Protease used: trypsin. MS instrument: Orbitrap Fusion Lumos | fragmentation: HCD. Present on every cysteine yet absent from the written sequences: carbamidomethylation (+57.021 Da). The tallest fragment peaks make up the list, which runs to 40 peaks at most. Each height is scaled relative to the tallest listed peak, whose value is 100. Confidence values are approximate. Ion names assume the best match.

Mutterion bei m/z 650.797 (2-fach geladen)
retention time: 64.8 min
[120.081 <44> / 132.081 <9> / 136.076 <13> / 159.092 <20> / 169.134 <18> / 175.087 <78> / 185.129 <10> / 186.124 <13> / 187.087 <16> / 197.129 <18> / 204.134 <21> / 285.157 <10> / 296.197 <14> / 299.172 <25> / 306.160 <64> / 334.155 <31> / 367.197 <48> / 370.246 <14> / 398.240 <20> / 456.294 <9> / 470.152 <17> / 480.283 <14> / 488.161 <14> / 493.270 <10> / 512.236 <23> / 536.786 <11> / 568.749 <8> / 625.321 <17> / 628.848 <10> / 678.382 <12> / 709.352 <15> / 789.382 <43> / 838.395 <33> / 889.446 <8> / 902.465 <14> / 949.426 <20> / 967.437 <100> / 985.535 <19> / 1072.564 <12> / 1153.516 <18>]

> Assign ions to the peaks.
immonium F 120.081 | immonium Y 136.076 | immonium W 159.092 | y2-H2O 186.124 | y2 204.134 | a2 306.160 | b2 334.155 | y3 367.197 | y4 480.283 | int EEND 488.161 | y9-NH3^2+ 568.749 | y6 709.352 | y7 838.395 | y8-H2O 949.426 | y8 967.437 | y9 1153.516

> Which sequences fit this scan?
1) FWEENDIYGK (99%)

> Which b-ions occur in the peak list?
b2.

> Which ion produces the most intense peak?
m/z 967.437, ion y8, the last 8 residues (EENDIYGK), charge 1+.